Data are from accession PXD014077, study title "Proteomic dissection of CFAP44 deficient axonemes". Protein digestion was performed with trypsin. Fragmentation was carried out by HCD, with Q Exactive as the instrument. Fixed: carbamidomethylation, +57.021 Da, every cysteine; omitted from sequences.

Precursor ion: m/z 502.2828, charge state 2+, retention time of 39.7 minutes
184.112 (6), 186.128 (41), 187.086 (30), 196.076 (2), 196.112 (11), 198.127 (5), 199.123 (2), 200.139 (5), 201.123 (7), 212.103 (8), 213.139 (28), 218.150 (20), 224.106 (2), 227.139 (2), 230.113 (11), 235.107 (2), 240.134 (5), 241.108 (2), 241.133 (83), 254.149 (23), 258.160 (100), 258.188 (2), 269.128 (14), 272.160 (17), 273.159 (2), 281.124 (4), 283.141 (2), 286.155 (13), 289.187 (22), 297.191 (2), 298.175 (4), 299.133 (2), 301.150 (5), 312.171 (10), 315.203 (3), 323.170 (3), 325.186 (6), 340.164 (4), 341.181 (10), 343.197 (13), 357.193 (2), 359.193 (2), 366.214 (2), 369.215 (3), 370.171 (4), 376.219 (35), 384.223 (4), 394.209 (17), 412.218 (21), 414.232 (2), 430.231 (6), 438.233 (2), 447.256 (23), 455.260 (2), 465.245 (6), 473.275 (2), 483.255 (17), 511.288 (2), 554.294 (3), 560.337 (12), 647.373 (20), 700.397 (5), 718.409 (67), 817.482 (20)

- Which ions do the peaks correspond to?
  218.150: y2, 289.187: y3, 376.219: y4, 447.256: y5, 560.337: y6, 647.373: y7, 718.409: y8, 817.482: y9, 286.155: b2, 357.193: b3, 200.139: y2-H2O, 201.123: y2-NH3, 272.160: y3-NH3, 359.193: y4-NH3, 430.231: y5-NH3, 700.397: y8-H2O, 258.160: a2, 212.103: internal ASA-H2O, 230.113: internal ASA, 301.150: internal ASAA, 343.197: internal ASLA

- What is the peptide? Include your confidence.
  1. WVASLASAAK 99%

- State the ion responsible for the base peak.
  The peak at m/z 258.160 comes from a2, that is, the first 2 residues (WV), charge 1+, minus CO.

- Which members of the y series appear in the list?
  y2, y3, y4, y5, y6, y7, y8 and y9.